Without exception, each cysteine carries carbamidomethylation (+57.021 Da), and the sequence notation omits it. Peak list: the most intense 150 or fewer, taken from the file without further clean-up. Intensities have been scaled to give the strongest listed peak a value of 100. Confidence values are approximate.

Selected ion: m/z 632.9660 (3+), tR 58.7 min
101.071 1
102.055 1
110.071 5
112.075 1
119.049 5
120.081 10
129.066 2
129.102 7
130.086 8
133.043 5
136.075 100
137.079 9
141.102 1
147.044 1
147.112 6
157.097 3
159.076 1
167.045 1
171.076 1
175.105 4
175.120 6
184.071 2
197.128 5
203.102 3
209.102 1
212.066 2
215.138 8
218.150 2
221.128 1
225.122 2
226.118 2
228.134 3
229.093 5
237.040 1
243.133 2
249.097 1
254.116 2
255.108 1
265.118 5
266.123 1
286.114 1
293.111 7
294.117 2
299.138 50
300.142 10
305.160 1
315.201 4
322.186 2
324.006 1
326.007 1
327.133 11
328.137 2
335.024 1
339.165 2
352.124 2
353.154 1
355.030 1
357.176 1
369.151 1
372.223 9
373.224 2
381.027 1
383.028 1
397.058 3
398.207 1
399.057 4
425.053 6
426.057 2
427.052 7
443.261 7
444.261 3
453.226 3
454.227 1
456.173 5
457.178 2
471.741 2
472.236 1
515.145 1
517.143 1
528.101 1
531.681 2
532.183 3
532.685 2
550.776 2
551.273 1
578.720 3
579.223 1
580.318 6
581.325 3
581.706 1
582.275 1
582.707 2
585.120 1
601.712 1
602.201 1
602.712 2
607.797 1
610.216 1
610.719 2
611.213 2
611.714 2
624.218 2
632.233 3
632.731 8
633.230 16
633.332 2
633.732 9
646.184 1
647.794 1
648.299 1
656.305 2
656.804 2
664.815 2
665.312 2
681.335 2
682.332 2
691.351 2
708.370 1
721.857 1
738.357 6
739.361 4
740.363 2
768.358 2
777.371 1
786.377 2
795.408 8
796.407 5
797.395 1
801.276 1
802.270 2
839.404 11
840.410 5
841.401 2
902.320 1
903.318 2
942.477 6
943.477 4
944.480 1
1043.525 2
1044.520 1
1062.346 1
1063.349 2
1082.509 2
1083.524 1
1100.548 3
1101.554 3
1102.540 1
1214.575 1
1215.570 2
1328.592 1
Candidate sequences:
  YYEINNGTFSQHAGPAK | 0.99
Mods: none; Elemental formula: C85H121N23O27; Explained intensity: 63%; Bonds covered: 15 of 16; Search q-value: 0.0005; Measured neutral mass: 1895.876 Da
Annotated peaks:
y1 147.112
y2 218.150
y3 315.201
y4 372.223
y5 443.261
y6 580.318
y7 708.370
y8 795.408
y8²⁺ 398.207
y9 942.477
y9²⁺ 471.741
y10 1043.525
y11 1100.548
y11²⁺ 550.776
y12 1214.575
y12²⁺ 607.797
y13²⁺ 664.815
b2 327.133
b3 456.173
y1-H2O 129.102
y1-NH3 130.086
y7-NH3 691.351
y13-NH3²⁺ 656.305
y15-NH3²⁺ 777.371
a2 299.138
internal AG 129.066
internal GT 159.076
internal HA 209.102
internal EI-CO 215.138
internal EI-H2O 225.122
internal AGP 226.118
internal IN 228.134
internal NN 229.093
internal EI 243.133
internal YE-CO 265.118
internal QH 266.123
internal NNG 286.114
internal YE 293.111
internal EIN-H2O 339.165
internal SQH 353.154
internal EIN 357.176
imm Q 101.071
imm E 102.055
imm H 110.071
imm F 120.081
imm Y 136.075
imm Y M+1 137.079
internal YE M+1 294.117
a2 M+1 300.142
b2 M+1 328.137
y4 M+1 373.224
y5 M+1 444.261
b3 M+1 457.178
y11²⁺ M+1 551.273
y6 M+1 581.325
y13-NH3²⁺ M+1 656.804
y13²⁺ M+1 665.312
y8 M+1 796.407
y9 M+1 943.477
y9 M+2 944.480
y10 M+1 1044.520
y11 M+1 1101.554
y12 M+1 1215.570

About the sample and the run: The protease here was trypsin. Measured on Q Exactive (HCD).